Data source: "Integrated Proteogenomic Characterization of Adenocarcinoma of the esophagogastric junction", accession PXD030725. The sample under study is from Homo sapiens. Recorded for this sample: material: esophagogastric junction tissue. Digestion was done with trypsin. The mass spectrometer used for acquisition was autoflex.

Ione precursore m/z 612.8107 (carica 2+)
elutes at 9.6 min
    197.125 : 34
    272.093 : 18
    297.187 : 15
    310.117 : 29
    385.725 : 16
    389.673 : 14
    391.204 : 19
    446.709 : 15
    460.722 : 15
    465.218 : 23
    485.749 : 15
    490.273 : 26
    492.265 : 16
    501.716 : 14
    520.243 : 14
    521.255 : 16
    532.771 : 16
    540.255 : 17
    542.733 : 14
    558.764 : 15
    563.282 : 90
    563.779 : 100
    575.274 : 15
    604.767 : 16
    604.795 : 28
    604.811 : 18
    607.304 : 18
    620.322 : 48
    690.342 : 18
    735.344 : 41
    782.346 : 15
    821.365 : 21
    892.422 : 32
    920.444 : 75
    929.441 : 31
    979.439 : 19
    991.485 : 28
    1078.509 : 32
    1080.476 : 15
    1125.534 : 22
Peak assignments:
521.255 → y5
620.322 → y6
735.344 → y7
929.441 → y8
465.218 → y8^2+
1125.534 → y10
563.282 → y10^2+
197.125 → b2
490.273 → b4
920.444 → b8
460.722 → b8^2+
991.485 → b9
1078.509 → b10
391.204 → internal PVH[+57.0215]
563.779 → y10^2+ isotope
Candidate: VPVH[+57.0215]DVTDASK
Estimated probability: 0.90
Formula: C52H85N15O19
Theoretical neutral mass: 1223.6146 Da
Error: -6.3 ppm
Bond coverage: 9 of 10
Species: Homo sapiens
Neutral mass: 1223.607 Da
Order not fixed by the main ion series: T7-D8